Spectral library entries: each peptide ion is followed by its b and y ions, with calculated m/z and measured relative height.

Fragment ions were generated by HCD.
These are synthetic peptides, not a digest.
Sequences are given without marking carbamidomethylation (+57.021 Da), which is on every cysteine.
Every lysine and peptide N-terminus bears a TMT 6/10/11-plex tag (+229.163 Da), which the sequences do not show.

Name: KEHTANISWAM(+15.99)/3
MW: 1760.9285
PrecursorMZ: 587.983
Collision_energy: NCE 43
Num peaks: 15
166.053 75 y_1
237.090 34 y_2
294.218 2 b_1^2+
358.739 16 b_2^2+
427.268 28 b_3^2+
477.792 27 b_4^2+
513.311 29 b_5^2+
570.332 100 b_6^2+
587.428 7 b_1
626.874 11 b_7^2+
670.390 6 b_8^2+
716.471 4 b_2
853.530 2 b_3
954.577 1 b_4
1139.657 2 b_6

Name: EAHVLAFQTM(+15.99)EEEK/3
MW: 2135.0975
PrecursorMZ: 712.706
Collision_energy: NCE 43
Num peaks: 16
284.158 89 b_3^2+
333.692 54 b_4^2+
359.213 16 b_1
376.276 25 y_1
390.234 24 b_5^2+
425.753 19 b_6^2+
430.250 44 b_2
499.287 1 b_7^2+
505.318 21 y_2
567.309 100 b_3
634.361 14 y_3
666.377 28 b_4
763.404 11 y_4
779.461 13 b_5
850.498 7 b_6
997.567 1 b_7

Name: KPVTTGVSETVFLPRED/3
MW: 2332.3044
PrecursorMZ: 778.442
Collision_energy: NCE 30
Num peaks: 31
294.218 42 b_1^2+
342.744 4 b_2^2+
392.278 32 b_3^2+
419.188 4 y_3
442.802 32 b_4^2+
493.326 32 b_5^2+
516.241 70 y_4
521.837 80 b_6^2+
571.371 100 b_7^2+
587.428 35 b_1
614.887 53 b_8^2+
629.325 30 y_5
679.408 75 b_9^2+
729.932 86 b_10^2+
776.394 98 y_6
783.549 5 b_3
853.000 48 b_12^2+
873.949 4 y_16^2+
875.462 31 y_7
884.597 7 b_4
909.542 18 b_13^2+
976.510 48 y_8
1105.552 16 y_9
1141.734 5 b_7
1192.584 49 y_10
1228.767 4 b_8
1291.653 5 y_11
1348.674 16 y_12
1449.722 5 y_13
1550.770 8 y_14
1746.891 8 y_16

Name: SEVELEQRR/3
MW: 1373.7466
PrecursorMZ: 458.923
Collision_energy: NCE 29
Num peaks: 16
175.119 24 y_1
230.143 95 y_3^2+
294.664 4 y_4^2+
317.202 3 b_1
351.206 100 y_5^2+
415.728 3 y_6^2+
446.245 44 b_2
465.262 35 y_7^2+
529.783 2 y_8^2+
545.313 41 b_3
588.321 5 y_4
600.825 35 b_8^2+
674.356 81 b_4
701.405 2 y_5
787.440 13 b_5
916.482 26 b_6

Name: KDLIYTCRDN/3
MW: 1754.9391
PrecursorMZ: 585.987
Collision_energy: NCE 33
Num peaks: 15
133.061 5 y_1
248.088 2 y_2
294.218 5 b_1^2+
351.731 100 b_2^2+
408.273 26 b_3^2+
464.815 21 b_4^2+
546.347 18 b_5^2+
564.219 3 y_4
596.871 7 b_6^2+
665.267 5 y_5
676.886 6 b_7^2+
702.455 2 b_2
828.331 12 y_6
941.415 5 y_7
1054.499 11 y_8

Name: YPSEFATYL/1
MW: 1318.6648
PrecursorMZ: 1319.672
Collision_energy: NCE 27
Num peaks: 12
295.165 2 y_2
393.234 100 b_1
490.286 6 b_2
577.318 13 b_3
614.318 2 y_5
706.361 59 b_4
743.361 1 y_6
853.429 58 b_5
924.466 77 b_6
927.446 64 y_8
1025.514 81 b_7
1188.578 63 b_8

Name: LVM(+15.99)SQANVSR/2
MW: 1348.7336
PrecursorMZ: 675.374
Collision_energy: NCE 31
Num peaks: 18
175.119 23 y_1
262.151 4 y_2
343.254 46 b_1
361.219 3 y_3
442.323 27 b_2
475.262 3 y_4
546.299 5 y_5
589.358 7 b_3
674.358 12 y_6
676.390 100 b_4
761.390 15 y_7
804.449 5 b_5
875.486 5 b_6
908.425 7 y_8
989.529 6 b_7
1007.494 10 y_9
1088.597 4 b_8
1175.629 3 b_9